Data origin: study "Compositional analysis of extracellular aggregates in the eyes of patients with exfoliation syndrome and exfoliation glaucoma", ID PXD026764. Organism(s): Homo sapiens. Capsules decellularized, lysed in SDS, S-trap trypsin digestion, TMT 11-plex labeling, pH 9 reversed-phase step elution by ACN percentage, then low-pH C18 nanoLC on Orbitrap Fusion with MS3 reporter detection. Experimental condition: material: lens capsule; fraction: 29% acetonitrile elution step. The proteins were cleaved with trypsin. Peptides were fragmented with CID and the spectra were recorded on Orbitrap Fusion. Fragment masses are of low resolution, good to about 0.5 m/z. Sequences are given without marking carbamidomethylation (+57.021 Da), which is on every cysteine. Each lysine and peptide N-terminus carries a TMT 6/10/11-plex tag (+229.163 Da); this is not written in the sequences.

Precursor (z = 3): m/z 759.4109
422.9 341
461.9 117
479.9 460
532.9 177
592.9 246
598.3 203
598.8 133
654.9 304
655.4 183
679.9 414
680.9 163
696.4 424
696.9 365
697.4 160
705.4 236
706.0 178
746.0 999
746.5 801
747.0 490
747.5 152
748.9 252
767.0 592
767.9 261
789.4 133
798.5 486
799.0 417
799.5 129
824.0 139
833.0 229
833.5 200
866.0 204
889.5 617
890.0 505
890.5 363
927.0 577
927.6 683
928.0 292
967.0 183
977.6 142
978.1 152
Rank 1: EHIVDLEMLTVSSIGTFR [99%]
Modifications: only the fixed ones | Molecular formula: C98[13C]4H167N24[15N]O31S | Share of listed intensity explained: 40% | Bonds covered: 9 of 17 | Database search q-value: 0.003 | Source protein: EGF-containing fibulin-like extracellular matrix protein 1 (EFEMP1, Q12805) | Organism: Homo sapiens | Precursor neutral mass: 2275.211 Da
Fragment matches: 422.9: y(3), 479.9: y(4), 592.9: y(5), 679.9: y(6), 767.0: y(7), 866.0: y(8), 967.0: y(9), 532.9: b(7)^2, 654.9: b(9)^2, 705.4: b(10)^2, 798.5: b(12)^2, 927.6: b(15)^2, 978.1: b(16)^2, 461.9: y(4)-H2O, 748.9: y(7)-H2O, 680.9: y(6) iso1, 767.9: y(7) iso1